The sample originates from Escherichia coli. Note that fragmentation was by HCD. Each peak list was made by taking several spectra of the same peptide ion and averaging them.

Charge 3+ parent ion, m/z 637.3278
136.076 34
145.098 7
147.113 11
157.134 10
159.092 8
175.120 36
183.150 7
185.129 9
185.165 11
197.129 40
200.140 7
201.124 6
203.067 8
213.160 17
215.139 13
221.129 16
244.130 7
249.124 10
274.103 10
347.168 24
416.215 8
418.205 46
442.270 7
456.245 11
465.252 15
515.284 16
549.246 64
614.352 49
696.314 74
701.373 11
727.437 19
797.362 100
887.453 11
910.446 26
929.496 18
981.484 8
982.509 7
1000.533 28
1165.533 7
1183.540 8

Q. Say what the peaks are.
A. y1 +R at 175.120 | y3 +GD at 347.168 | y4 +A at 418.205 | y5 +M at 549.246 | y6 +F at 696.314 | y7 +T at 797.362 | y8 +L at 910.446 | y9 +A at 981.484 | y11 +SD at 1183.540 | b4 at 416.215 | b5 +V at 515.284 | b6 +V at 614.352 | b7 +I at 727.437 | b9 +SD at 929.496 | b9++ at 465.252 | b10 +A at 1000.533 | y11-H2O at 1165.533 | b9-H2O++ at 456.245 | a2 at 145.098 | int(AL-CO) at 157.134 | int(AL) at 185.129 | int(VI-CO) at 185.165 | int(LT-H2O) at 197.129 | int(AK) at 200.140 | int(IS) at 201.124 | int(SD) at 203.067 | int(VI) at 213.160 | int(LT) at 215.139 | int(TF-CO) at 221.129 | int(KD) at 244.130 | int(TF) at 249.124 | int(SDA) at 274.103 | int(KDVV) at 442.270

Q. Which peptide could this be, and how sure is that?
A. TAKDVVISDALTFMAGDR [high]

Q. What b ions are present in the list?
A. b4, b5, b6, b7, b9 and b10.